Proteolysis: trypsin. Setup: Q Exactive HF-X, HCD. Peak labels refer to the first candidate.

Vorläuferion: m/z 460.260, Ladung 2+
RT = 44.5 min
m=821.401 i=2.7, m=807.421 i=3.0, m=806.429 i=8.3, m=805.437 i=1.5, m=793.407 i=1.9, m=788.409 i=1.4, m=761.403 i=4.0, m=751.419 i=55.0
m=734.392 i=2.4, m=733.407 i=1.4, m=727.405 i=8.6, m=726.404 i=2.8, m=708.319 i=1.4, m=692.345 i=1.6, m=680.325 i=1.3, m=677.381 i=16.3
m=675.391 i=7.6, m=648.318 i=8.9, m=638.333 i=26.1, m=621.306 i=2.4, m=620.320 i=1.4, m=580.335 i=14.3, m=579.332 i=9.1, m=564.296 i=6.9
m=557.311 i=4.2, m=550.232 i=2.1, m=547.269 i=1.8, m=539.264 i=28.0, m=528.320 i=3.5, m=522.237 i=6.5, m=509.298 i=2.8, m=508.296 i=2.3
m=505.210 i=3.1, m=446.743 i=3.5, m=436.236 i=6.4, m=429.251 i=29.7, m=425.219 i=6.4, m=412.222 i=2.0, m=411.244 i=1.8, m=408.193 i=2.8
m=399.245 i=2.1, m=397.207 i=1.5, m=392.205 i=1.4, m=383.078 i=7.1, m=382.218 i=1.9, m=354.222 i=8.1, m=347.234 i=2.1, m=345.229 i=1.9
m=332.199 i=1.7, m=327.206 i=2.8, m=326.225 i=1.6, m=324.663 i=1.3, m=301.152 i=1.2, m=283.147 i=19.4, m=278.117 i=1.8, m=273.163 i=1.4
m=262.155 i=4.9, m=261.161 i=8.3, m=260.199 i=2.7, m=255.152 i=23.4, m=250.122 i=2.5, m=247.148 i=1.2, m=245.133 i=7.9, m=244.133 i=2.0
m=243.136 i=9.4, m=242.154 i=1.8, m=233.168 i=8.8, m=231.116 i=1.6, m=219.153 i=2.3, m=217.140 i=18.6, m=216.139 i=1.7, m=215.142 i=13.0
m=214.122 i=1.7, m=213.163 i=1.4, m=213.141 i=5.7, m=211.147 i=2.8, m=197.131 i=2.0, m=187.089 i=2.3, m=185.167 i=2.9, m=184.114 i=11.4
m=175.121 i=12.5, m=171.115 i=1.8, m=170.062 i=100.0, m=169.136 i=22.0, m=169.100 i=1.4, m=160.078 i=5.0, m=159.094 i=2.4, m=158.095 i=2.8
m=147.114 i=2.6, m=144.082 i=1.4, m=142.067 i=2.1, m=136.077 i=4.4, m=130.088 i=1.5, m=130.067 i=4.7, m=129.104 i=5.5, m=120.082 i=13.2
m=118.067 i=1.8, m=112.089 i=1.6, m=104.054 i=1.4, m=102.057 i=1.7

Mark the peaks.
- y1, 147.114
- y2, 261.161
- y3, 332.199
- y4, 429.251
- y5, 528.320
- y6, 675.391
- y7, 806.429
- b2, 245.133
- b3, 392.205
- y1-H2O, 129.104
- y1-NH3, 130.088
- y2-NH3, 244.133
- y4-NH3, 412.222
- a2, 217.140
- imm M, 104.054
- imm F, 120.082

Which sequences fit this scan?
LMFVPANK - 90%

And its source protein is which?
Uncharacterized protein (KII88_01555, A0AB35FXM3, Leuconostoc gelidum), residues 97 to 104; number of other genes with the same peptide: 1.